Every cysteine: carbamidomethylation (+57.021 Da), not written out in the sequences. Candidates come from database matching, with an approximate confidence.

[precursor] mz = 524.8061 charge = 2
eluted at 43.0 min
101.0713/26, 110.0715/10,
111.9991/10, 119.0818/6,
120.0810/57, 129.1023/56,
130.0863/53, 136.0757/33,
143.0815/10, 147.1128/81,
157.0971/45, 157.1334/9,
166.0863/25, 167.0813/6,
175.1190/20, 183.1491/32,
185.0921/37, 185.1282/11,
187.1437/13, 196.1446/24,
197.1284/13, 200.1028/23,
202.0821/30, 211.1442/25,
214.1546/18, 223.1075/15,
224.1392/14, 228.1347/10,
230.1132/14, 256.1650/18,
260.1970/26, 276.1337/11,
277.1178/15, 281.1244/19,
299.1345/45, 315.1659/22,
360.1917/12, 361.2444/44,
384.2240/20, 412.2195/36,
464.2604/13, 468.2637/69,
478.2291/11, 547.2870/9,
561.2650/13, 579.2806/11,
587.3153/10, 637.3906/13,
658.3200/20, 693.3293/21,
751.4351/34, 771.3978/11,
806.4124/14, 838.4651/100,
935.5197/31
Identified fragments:
* 129.10 = y1-H2O
* 130.09 = y1-NH3
* 136.08 = imm Y
* 147.11 = y1
* 157.10 = int PS-CO
* 167.08 = int PS-H2O
* 183.15 = a2
* 185.09 = int PS
* 202.08 = int SN
* 211.14 = b2
* 228.13 = int NL
* 260.20 = y2
* 281.12 = int PSN-H2O
* 299.13 = int PSN
* 315.17 = int SNL
* 361.24 = y3
* 384.22 = a4
* 412.22 = b4
* 468.26 = y8(2+)
* 478.23 = int SNLY
* 637.39 = y5
* 751.44 = y6
* 771.40 = b7-H2O
* 838.47 = y7
* 935.52 = y8
Assignment: LPSNLYTIK 0.99
Modifications: none | Calculated mass: 1047.5964 Da | Error: +1.1 ppm | Explained intensity: 65% | Backbone bonds with an ion: 7 of 8 | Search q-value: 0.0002 | Measured neutral mass: 1047.598 Da | Order not shown by the fragments: L5-Y6

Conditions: The material is from Synechococcus elongatus PCC 7942 = FACHB-805. The sample: strain: PCC 7942; material: isolated thylakoid membranes; genotype: wild type; medium: BG11; treatment: growth light (40 µmol photons m-2 s-1); time: 14 days. The protease used was trypsin. The spectra were recorded on Q Exactive.